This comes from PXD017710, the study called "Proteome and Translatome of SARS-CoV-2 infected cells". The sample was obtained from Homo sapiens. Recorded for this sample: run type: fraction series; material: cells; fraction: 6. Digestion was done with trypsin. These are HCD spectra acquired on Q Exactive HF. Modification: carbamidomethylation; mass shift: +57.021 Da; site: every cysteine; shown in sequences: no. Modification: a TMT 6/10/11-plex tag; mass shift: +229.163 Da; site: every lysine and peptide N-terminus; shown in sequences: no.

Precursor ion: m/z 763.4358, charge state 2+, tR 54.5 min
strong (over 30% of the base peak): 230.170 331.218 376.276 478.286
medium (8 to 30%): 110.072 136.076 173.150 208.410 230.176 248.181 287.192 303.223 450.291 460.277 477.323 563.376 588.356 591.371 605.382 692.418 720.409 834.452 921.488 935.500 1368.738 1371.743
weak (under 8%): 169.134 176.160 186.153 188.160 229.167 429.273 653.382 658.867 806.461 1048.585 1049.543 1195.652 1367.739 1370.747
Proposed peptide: TFLTNDQTK
Assignment confidence: 0.99
Elemental formula: C62[13C]8H114N14[15N]2O21; Theoretical neutral mass: 1524.8554 Da; Explained intensity: 72%; Bond coverage: 8 of 8; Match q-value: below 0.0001; Precursor neutral mass: 1524.857 Da
Explained peaks:
- whole tag, 230.170
- a1, 303.223
- b1, 331.218
- y1, 376.276
- a2, 450.291
- b2-H2O, 460.277
- y2, 477.323
- b2, 478.286
- a3, 563.376
- y3-NH3, 588.356
- b3, 591.371
- y3, 605.382
- b4, 692.418
- y4, 720.409
- b5, 806.461
- y5, 834.452
- b6, 921.488
- y6, 935.500
- y7, 1048.585
- b7, 1049.543
- y8, 1195.652